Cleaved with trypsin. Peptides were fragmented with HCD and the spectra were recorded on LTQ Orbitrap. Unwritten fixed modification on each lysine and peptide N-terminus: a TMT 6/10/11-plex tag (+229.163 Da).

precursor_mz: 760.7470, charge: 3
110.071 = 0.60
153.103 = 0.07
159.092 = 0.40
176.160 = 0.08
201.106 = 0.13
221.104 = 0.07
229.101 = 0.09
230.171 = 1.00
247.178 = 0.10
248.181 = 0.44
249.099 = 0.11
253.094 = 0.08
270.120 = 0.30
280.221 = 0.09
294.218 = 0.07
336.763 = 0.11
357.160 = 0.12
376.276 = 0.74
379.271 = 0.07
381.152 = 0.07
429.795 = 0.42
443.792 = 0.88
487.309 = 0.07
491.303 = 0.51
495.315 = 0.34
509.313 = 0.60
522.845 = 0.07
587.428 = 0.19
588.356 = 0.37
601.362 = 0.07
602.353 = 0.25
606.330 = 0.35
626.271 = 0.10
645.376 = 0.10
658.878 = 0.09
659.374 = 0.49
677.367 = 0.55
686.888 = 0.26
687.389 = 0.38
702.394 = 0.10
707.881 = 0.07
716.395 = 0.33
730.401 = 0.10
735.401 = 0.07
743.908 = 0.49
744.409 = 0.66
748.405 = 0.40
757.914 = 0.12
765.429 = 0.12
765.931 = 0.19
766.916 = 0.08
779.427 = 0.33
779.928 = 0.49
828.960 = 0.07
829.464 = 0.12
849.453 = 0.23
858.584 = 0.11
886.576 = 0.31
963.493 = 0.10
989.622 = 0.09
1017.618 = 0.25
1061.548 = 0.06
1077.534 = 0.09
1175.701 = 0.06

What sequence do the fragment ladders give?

Precursor record: m/z 760.7470 | charge 3+ | neutral mass 2279.219 Da.

Here is the y series, read from the C-terminus and starting from water plus a proton (19.018):
y1 376.276: +357.258 = K(+229.16)
y2 491.303: +115.027 = D
y3 606.330: +115.027 = D
y4 677.367: +71.037 = A
y5 748.405: +71.038 = A
y6 849.453: +101.048 = T
y7 963.493: +114.040 = N
y8 1077.534: +114.041 = N
Delta (MH+ - last y): 1202.69 = residues not identified by this step

In the b series, reading runs from the N-terminus and begins at a proton (1.007):
b1 587.428: +586.421 = K(+229.16) with the terminal +229.16
b? 886.576: +299.148 = a mass that would fit L/I + W
b? 1017.618: +131.042 = M

The complement of y 1077.534 lies 186.08 from b 1017.618: W

Result: K{299.148}MWNNTAADDK, incomplete where a mass is shown.

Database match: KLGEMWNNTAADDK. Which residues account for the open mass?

LGE weighs 299.148, for the gap of 299.148.
Its calculated mass is 2279.219 Da, and the precursor gives 2279.219.

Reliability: confident, 99%
Matched peaks: 159.092 (W immonium), 230.171 (cleaved tag), 294.218 (b1^2+), 376.276 (y1), 379.271 (b3^2+), 443.792 (b4^2+), 491.303 (y2), 509.313 (b5^2+), 587.428 (b1), 602.353 (b6^2+), 606.330 (y3), 659.374 (b7^2+), 677.367 (y4), 707.881 (b8-17^2+), 716.395 (b8^2+), 730.401 (y5-18), 748.405 (y5), 757.914 (b9-18^2+), 766.916 (b9^2+), 849.453 (y6), 858.584 (a4), 886.576 (b4), 963.493 (y7), 989.622 (a5), 1017.618 (b5), 1077.534 (y8)